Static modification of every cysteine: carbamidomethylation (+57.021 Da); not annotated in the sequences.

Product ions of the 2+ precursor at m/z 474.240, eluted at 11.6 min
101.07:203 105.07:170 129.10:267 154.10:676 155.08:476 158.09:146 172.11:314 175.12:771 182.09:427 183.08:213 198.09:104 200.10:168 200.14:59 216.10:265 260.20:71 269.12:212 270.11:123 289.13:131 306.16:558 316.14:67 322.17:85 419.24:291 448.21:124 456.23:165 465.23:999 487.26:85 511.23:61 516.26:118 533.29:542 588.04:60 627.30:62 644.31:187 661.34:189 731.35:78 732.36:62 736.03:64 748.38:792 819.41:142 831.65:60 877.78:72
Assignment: QASQNIMR - 99%
Modified residues: none
Chemical formula: C37H66N14O13S
Calculated monoisotopic mass: 946.4654 Da
Explained intensity: 73%
Bonds covered: 7 of 7
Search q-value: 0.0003
Residues whose order the peaks leave open: none
Marked peaks:
y1 175.12
y2 306.16
y3 419.24
y4 533.29
y5 661.34
y6 748.38
y7 819.41
b2 200.10
y1-NH3 158.09
y2-NH3 289.13
y4-NH3 516.26
y5-NH3 644.31
y6-NH3 731.35
b2-H2O 182.09
b2-NH3 183.08
b3-H2O 269.12
b3-NH3 270.11
b5-H2O 511.23
a1 101.07
a2 172.11
precursor-H2O 2+ 465.23
int(SQ-H2O) 198.09
int(SQ) 216.10

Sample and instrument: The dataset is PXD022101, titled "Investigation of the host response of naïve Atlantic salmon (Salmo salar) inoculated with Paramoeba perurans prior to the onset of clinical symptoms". The biological material was derived from Salmo salar. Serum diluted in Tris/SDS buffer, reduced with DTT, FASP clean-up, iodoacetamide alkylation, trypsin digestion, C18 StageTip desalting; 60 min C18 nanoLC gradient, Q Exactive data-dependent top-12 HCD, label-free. Sample conditions: material: blood serum. The protease here was trypsin. Acquisition: HCD on Q Exactive.